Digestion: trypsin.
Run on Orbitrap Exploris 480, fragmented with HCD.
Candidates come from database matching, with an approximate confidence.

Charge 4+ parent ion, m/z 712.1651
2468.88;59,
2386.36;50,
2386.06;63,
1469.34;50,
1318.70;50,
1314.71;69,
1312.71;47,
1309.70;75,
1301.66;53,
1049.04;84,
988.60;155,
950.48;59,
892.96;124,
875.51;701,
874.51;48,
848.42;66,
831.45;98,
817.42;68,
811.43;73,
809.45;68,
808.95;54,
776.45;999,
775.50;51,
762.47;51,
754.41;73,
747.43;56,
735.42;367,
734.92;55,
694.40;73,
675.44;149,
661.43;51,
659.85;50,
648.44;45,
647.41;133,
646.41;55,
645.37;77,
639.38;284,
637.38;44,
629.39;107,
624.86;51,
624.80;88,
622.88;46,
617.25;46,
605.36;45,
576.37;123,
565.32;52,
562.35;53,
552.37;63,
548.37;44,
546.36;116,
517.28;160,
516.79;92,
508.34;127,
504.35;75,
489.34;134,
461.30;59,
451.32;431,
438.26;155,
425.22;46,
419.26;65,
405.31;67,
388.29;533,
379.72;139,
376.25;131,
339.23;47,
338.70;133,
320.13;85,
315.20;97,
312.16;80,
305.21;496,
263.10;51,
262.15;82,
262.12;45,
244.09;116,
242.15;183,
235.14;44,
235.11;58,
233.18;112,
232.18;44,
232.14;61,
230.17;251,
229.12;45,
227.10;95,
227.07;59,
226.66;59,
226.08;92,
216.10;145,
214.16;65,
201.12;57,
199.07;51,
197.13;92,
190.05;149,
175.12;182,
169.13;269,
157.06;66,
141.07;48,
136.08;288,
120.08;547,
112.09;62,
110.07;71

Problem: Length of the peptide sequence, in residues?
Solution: Residue count: 18.

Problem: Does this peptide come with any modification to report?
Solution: Yes, it carries a TMTpro tag on the N-terminus, a TMTpro tag on K13, deamidation on N15 and a TMTpro tag on K18.

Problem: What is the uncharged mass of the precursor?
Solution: It is 2844.631 Da, since (m/z − 1.00728) × 4 gives that value.

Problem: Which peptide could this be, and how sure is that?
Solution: {"[+304.2071]-ALGTEVIQLFPEK[+304.2071]GN[+0.9840]MGK[+304.2071]": "near certain"}

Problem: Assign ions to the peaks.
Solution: 120.08 immonium F; 305.21 whole tag; 376.25 b(1); 451.32 y(1); 489.34 b(2); 508.34 y(2); 546.36 b(3); 605.36 int K[+304.2071]GN[+0.9840]; 629.39 b(4)-18; 639.38 y(3); 647.41 b(4); 735.42 y(8)^2; 754.41 y(4); 776.45 b(5); 808.95 y(9)^2; 809.45 y(9)^2 13C; 811.43 y(5); 831.45 int PEK[+304.2071]GN[+0.9840]; 875.51 b(6); 988.60 b(7)

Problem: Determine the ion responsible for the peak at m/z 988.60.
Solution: You are looking at b(7) at m/z 988.60, which corresponds to the first 7 residues (ALGTEVI), charge 1+.

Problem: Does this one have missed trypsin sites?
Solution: 1, C-terminal to K13.

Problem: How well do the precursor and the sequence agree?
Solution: The m/z should be 712.1633 in theory, so the error is +2.5 ppm.